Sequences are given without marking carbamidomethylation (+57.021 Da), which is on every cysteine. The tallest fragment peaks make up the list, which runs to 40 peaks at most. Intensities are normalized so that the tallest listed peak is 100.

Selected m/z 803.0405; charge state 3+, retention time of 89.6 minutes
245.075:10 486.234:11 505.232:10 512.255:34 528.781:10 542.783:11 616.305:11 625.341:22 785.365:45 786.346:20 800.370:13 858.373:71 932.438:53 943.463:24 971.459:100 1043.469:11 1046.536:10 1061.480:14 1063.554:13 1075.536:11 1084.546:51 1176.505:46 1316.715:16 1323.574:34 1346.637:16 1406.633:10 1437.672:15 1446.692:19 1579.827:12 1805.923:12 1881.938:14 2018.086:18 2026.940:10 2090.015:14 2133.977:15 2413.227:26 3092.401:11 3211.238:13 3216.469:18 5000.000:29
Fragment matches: 971.459 [b9] | 858.373 [b8] | 932.438 [y7] | 1084.546 [b10] | 1176.505 [y9] | 785.365 [y6] | 512.255 [y4] | 1323.574 [y10] | 943.463 [a9] | 625.341 [y5] | 1346.637 [b12] | 1061.480 [y8] | 486.234 [b9^2] | 1043.469 [y8-H2O] | 542.783 [b10^2] | 616.305 [b11^2] | 245.075 [int. DE] | 505.232 [int. LFDE]
Best candidate: IDTNHGGYILFDEFCIYMAK, very likely
Elemental formula: C110H159N25O32S2
Theoretical neutral mass: 2406.1024 Da
Precursor error: -1.1 ppm
Matched intensity: 64%
Backbone bonds with an ion: 9 of 19
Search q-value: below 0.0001
Measured neutral mass: 2406.100 Da
Order not shown by the fragments: I1-Y8, Y17-K20

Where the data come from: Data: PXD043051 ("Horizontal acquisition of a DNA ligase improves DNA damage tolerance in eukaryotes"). Organism of origin: Adineta vaga. Recorded for this sample: material: whole animal soluble protein extract. Digestion enzyme: trypsin. Acquired on timsTOF Pro.